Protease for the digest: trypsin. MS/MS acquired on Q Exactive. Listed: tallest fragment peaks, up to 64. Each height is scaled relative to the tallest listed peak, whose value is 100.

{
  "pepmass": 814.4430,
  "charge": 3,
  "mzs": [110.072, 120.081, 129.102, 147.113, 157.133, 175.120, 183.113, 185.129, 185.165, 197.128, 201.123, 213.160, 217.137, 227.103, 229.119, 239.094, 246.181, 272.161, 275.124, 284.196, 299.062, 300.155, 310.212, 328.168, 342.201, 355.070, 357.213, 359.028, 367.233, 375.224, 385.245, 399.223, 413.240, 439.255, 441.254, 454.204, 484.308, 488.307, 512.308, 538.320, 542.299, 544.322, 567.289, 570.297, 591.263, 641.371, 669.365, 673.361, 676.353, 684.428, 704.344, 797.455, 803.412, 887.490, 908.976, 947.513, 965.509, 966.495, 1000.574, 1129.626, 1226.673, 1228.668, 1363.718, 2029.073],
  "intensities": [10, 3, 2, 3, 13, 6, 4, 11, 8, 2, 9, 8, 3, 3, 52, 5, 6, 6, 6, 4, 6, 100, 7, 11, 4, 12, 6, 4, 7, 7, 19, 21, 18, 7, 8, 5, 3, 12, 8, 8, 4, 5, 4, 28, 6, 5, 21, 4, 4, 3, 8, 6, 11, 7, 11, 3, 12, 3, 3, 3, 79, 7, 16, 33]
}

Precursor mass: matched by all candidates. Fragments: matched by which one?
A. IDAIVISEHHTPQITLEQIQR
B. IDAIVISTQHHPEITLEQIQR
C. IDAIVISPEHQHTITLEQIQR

Result: B, IDAIVISTQHHPEITLEQIQR. b and y ions matched: 12 for A, 15 for B and 12 for C.

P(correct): 0.99
Labelled peaks:
- y1, 175.120
- y4, 544.322
- y5, 673.361
- y7, 887.490
- y8, 1000.574
- y9, 1129.626
- y10, 1226.673
- y11, 1363.718
- y15++, 908.976
- y16++, 965.509
- y17, 2029.073
- b2, 229.119
- b3, 300.155
- b4, 413.240
- b5, 512.308
- a2, 201.123
- a3, 272.161
- a4, 385.245
- int(AI-CO), 157.133
- int(AI), 185.129
- int(IV-CO), 185.165
- int(IV), 213.160
- int(PE), 227.103
- int(HH), 275.124
- int(AIV), 284.196
- int(DAIV), 399.223
- int(STQH), 454.204
- imm(H), 110.072